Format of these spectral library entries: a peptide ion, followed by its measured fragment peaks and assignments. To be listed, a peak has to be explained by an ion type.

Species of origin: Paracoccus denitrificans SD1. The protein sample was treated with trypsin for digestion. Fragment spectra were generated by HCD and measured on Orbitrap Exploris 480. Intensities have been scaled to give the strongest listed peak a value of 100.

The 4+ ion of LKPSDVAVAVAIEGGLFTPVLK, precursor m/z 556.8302
- 157.133 (27) = int AI-CO
- 169.133 (5) = int PV-CO
- 171.113 (31) = int VA
- 185.128 (18) = int AI
- 197.129 (23) = int PV
- 215.139 (5) = int IE-CO
- 221.129 (12) = int FT-CO
- 228.135 (5) = int GGL
- 228.662 (11) = y4++
- 242.150 (26) = int AVA
- 242.186 (17) = b2
- 243.133 (5) = int IE
- 249.122 (6) = int FT
- 260.197 (30) = y2
- 270.180 (5) = y5-H2O++
- 298.176 (12) = int TPV
- 300.119 (19) = int PSD
- 310.212 (12) = int PVL
- 341.218 (10) = int VAVA
- 355.236 (4) = int AVAI
- 356.203 (5) = b7++
- 357.177 (5) = int IEGG
- 359.263 (12) = y3
- 371.191 (6) = int AIEG
- 399.188 (18) = int PSDV
- 411.262 (7) = int TPVL
- 441.258 (17) = b9++
- 456.318 (100) = y4
- 470.225 (23) = int PSDVA
- 490.791 (7) = b10++
- 526.310 (11) = b11++
- 541.297 (17) = b5
- 569.290 (16) = int PSDVAV
- 686.426 (12) = y6-H2O
- 704.432 (87) = y6
- 711.403 (53) = b7
- 810.465 (35) = b8
- 817.519 (6) = y7
- 874.542 (7) = y8
- 881.506 (52) = b9
- 913.548 (4) = y9-H2O
- 931.561 (57) = y9
- 980.570 (7) = b10
- 1042.586 (13) = y10-H2O
- 1051.618 (27) = b11
- 1060.602 (32) = y10
- 1173.693 (4) = y11
- 1244.729 (4) = y12
- 1245.727 (5) = y12 iso1
Est. probability: 0.99